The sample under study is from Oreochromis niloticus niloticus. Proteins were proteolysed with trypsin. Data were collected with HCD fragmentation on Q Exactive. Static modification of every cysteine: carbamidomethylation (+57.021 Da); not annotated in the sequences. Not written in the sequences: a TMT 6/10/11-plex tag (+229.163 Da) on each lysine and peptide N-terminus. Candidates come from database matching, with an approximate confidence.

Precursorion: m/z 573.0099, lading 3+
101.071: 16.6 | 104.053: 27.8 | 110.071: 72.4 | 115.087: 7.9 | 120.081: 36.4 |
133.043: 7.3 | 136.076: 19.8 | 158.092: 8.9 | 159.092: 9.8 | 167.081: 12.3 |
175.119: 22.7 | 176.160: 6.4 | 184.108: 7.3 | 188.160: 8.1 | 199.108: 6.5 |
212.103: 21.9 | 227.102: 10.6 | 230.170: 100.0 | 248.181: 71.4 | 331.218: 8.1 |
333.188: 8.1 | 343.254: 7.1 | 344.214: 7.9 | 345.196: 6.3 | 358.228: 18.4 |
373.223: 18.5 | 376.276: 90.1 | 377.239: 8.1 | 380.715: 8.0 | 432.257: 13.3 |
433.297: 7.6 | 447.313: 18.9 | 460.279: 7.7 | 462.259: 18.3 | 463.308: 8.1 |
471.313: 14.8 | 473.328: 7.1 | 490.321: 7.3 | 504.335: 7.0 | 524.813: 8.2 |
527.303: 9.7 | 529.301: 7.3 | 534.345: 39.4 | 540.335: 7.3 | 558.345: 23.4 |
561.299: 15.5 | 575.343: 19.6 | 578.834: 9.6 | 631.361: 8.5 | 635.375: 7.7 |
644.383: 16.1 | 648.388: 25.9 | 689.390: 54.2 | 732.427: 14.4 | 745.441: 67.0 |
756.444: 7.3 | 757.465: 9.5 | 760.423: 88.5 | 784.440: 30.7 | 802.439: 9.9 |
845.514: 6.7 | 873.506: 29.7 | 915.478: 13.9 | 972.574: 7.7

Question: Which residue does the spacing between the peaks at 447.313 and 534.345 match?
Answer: Gap 87.032: serine (S), residue mass 87.032.

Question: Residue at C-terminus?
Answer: K, that is, lysine.

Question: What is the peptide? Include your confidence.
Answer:
1. TMLNAIVPNSAK (0.99)

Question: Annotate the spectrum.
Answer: whole tag = 230.170, y(1) = 376.276, b(5) = 760.423, y(5) = 745.441, b(4) = 689.390, y(3) = 534.345, b(6) = 873.506, imm. M = 104.053, y(4) = 648.388, internal-PN = 212.103, b(3) = 575.343, y(2) = 447.313, y(5)²⁺ = 373.223, b(2) = 462.259, a(5) = 732.427, y(4)-NH3 = 631.361, b(1) = 331.218, b(7) = 972.574, internal-PN-CO = 184.108, a(6) = 845.514

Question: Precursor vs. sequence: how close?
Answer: That is an error of +4.0 ppm, since the calculated m/z is 573.0076.